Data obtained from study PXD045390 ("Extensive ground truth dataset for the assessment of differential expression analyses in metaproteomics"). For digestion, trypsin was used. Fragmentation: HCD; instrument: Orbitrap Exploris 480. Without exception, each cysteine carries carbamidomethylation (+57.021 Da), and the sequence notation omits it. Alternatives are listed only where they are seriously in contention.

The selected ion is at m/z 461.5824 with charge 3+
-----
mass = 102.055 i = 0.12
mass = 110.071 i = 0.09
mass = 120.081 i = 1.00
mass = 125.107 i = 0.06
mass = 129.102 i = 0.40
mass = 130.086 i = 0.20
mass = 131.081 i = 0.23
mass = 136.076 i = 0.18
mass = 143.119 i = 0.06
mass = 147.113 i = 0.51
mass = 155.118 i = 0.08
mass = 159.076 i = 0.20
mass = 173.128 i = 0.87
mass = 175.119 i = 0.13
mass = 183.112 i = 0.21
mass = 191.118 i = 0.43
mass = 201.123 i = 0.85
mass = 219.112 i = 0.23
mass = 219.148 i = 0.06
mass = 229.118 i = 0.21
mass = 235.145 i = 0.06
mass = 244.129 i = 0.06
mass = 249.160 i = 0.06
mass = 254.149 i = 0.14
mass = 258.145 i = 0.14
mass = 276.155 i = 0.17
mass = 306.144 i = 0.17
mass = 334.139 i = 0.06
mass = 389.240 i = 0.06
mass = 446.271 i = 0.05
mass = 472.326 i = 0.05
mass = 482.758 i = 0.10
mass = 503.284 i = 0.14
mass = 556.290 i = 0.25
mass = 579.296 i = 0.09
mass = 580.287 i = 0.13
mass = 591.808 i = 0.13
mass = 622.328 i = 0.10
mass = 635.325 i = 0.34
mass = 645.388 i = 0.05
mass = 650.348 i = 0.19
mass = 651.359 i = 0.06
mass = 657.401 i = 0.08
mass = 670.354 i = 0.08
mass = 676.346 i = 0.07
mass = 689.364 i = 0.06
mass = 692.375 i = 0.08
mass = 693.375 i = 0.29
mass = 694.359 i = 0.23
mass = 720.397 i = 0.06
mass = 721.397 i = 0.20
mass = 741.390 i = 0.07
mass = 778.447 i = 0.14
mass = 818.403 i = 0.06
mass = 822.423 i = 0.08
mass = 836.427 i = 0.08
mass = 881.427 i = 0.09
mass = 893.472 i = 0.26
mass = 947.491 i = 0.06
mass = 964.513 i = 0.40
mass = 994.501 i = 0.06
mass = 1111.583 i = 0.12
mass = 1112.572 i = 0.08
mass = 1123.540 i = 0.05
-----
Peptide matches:
1. LSAFADKFNIEK: 99%
Molecular formula: C64H99N15O19
Calculated mass: 1381.7242 Da
Error: +0.9 ppm
Explained intensity: 72%
Order taken from the database: none
Fragment assignments: immonium E = 102.055; immonium F = 120.081; y1-H2O = 129.102; y1-NH3 = 130.086; int SA-CO = 131.081; y1 = 147.113; int SA = 159.076; a2 = 173.128; b2-H2O = 183.112; int AF-CO = 191.118; b2 = 201.123; int AF = 219.112; int DK = 244.129; b3-H2O = 254.149; y2-H2O = 258.145; y2 = 276.155; int SAF = 306.144; int FAD = 334.139; y3 = 389.240; y8^2+ = 482.758; y4 = 503.284; y9^2+ = 556.290; y10^2+ = 591.808; y11^2+ = 635.325; y5 = 650.348; y6 = 778.447; y7 = 893.472; y8-NH3 = 947.491; y8 = 964.513; b9 = 994.501; y9 = 1111.583